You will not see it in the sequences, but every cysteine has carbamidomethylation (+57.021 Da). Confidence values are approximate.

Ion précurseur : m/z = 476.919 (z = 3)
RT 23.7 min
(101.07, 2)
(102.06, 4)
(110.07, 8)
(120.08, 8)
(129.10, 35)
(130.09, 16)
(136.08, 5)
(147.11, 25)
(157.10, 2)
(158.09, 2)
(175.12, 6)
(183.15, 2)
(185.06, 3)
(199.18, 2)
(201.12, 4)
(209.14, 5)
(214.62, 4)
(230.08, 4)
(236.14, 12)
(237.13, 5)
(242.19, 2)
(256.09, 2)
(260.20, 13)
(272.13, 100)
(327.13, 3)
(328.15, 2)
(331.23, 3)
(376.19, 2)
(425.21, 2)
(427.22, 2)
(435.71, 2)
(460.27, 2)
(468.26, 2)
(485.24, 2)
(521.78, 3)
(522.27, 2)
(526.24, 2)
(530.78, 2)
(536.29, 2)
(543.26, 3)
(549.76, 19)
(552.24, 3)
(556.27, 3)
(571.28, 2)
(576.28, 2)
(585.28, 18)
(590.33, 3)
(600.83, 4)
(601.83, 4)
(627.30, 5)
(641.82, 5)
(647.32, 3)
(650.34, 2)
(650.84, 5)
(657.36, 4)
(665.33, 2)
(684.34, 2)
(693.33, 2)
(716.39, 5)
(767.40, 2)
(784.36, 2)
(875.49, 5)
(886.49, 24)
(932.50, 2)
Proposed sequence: RRDDPTEVEALK
Conf.: 0.99
Modifications: none
Monoisotopic mass: 1427.7369 Da
Share of listed intensity explained: 67%
Species: Nasonia vitripennis
Measured neutral mass: 1427.735 Da
Peaks accounted for:
102.06 → Imm-E
129.10 → y1-H2O
130.09 → y1-NH3
147.11 → y1
214.62 → b3²⁺
242.19 → y2-H2O
260.20 → y2
272.13 → b4²⁺
328.15 → internal-PTE
331.23 → y3
427.22 → internal-PTEV
435.71 → b7²⁺
460.27 → y4
485.24 → b8²⁺
526.24 → b4-NH3
543.26 → b4
549.76 → b9²⁺
576.28 → b10-H2O²⁺
585.28 → b10²⁺
627.30 → internal-PTEVEA
641.82 → b11²⁺
886.49 → y8

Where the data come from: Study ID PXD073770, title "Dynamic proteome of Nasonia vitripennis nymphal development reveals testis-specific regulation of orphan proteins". The sample derives from Nasonia vitripennis. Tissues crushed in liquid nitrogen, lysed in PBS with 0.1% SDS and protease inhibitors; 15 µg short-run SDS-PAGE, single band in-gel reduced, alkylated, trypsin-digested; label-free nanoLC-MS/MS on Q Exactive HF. Proteins were cut into peptides with trypsin. Mass spectrometer used: Q Exactive HF.